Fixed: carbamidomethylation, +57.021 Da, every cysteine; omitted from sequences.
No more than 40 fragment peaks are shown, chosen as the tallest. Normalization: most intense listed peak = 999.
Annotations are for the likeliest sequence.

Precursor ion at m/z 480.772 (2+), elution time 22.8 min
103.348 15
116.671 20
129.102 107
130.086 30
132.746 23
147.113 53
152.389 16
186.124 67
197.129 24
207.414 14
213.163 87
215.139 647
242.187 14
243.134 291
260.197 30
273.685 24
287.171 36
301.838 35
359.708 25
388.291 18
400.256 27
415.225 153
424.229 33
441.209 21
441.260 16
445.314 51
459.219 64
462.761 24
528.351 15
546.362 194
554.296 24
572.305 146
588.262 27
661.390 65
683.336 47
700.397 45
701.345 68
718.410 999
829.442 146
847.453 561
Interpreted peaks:
* 147.113 = y1
* 260.197 = y2
* 388.291 = y3
* 445.314 = y4
* 546.362 = y5
* 273.685 = y5^2
* 661.390 = y6
* 718.410 = y7
* 359.708 = y7^2
* 847.453 = y8
* 424.229 = y8^2
* 243.134 = b2
* 701.345 = b7
* 129.102 = y1-H2O
* 130.086 = y1-NH3
* 242.187 = y2-H2O
* 528.351 = y5-H2O
* 700.397 = y7-H2O
* 829.442 = y8-H2O
* 415.225 = y8-H2O^2
* 683.336 = b7-H2O
* 215.139 = a2
* 186.124 = GK internal
* 287.171 = TGK internal
* 400.256 = TGKI internal
What it could be:
* IEGN[Deamidated]TGKIK: 99%
PTMs: deamidation on N4
Chemical formula: C41H73N11O15
Calculated mass: 959.5288 Da
Bonds covered: 8 of 8
Neutral mass: 959.529 Da

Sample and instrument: The material is from Stylophora pistillata. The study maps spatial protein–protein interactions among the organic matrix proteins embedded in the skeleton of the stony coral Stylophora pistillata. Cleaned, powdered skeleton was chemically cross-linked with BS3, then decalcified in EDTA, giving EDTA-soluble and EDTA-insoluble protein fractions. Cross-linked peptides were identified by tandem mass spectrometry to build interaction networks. Experimental condition: material: skeleton (cleaned skeletal powder); treatment: BS3 cross-linking; extract: EDTA-soluble skeletal organic matrix. Proteins were digested with trypsin. Spectra were acquired on Q Exactive HF.